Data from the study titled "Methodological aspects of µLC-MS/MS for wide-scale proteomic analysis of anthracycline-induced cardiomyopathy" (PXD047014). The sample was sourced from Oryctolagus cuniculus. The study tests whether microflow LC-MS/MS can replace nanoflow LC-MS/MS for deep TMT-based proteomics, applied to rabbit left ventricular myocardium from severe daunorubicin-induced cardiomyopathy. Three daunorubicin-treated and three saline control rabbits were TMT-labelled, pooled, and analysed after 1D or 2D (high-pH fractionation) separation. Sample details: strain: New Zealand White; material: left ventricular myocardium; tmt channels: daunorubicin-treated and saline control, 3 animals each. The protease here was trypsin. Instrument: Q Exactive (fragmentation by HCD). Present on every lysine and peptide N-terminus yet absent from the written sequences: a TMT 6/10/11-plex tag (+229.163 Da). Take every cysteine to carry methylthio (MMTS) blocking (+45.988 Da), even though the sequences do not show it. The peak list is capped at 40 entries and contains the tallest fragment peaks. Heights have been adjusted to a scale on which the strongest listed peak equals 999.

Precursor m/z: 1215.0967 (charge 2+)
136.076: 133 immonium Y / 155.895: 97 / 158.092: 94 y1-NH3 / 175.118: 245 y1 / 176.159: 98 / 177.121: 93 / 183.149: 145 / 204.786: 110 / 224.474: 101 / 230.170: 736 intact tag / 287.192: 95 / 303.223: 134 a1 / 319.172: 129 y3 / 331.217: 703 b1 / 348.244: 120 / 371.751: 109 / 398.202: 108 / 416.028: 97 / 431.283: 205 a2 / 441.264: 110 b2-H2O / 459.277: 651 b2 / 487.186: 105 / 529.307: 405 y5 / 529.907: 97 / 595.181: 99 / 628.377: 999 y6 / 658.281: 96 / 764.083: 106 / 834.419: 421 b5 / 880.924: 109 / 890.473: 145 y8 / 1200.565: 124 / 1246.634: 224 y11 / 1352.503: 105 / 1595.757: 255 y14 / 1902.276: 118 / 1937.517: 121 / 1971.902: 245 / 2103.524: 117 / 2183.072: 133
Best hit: TQPYDAYDQVEFDVPIGSR - 99%
Formula: C106[13C]4H162N25[15N]O36
Calculated monoisotopic mass: 2428.1750 Da
Mass error: +1.6 ppm
Bonds covered: 9 of 18
Protein match: NADH dehydrogenase [ubiquinone] iron-sulfur protein 2, mitochondrial (NDUFS2, G1T5J9)
Measured neutral mass: 2428.179 Da